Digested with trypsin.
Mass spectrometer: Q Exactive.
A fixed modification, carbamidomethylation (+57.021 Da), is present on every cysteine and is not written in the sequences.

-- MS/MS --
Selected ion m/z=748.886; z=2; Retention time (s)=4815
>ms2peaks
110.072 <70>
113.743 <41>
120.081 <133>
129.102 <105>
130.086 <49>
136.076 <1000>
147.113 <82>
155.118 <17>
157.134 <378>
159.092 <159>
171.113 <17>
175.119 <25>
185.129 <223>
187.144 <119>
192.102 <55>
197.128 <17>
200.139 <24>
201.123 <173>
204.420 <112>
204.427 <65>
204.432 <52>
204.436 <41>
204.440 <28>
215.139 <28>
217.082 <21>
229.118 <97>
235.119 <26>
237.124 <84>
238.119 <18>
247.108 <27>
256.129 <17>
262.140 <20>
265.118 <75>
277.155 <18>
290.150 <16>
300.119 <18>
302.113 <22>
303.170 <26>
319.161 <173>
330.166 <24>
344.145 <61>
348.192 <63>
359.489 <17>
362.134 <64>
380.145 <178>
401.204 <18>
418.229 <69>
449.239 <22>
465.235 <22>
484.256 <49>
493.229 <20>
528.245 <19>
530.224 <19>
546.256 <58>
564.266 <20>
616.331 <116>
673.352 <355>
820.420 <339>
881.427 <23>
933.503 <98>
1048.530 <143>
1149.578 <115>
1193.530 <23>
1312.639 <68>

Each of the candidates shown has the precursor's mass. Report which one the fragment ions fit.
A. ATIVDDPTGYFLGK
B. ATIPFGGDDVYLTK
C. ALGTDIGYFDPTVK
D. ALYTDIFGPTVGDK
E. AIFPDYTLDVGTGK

D. Matched b and y fragment ions: 1 for A, 1 for B, 3 for C, 15 for D and 3 for E.

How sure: 99%
Ion assignments:
| m/z | ion |
|---|---|
| 136.076 | immonium Y |
| 157.134 | a2 |
| 673.352 | y7 |
| 820.420 | y8 |
| 185.129 | b2 |
| 380.145 | int. YTD |
| 201.123 | int. TV |
| 319.161 | y3 |
| 1048.530 | y10 |
| 120.081 | immonium F |
| 616.331 | y6 |
| 1149.578 | y11 |
| 129.102 | y1-H2O |
| 933.503 | y9 |
| 229.118 | int. DI |
| 237.124 | int. YT-CO |
| 147.113 | y1 |
| 265.118 | int. YT |
| 418.229 | y4 |
| 1312.639 | y12 |
| 362.134 | int. YTD-H2O |
| 348.192 | b3 |
| 546.256 | b5-H2O |
| 130.086 | y1-NH3 |
| 247.108 | int. YT-H2O |
| 330.166 | int. TDI |
| 449.239 | b4 |
| 217.082 | int. TD |
| 564.266 | b5 |
| 262.140 | y2 |
| 493.229 | int. LYTD |
| 238.119 | int. GPT-H2O |
| 277.155 | int. LY |
| 401.204 | y4-NH3 |
| 256.129 | int. GPT |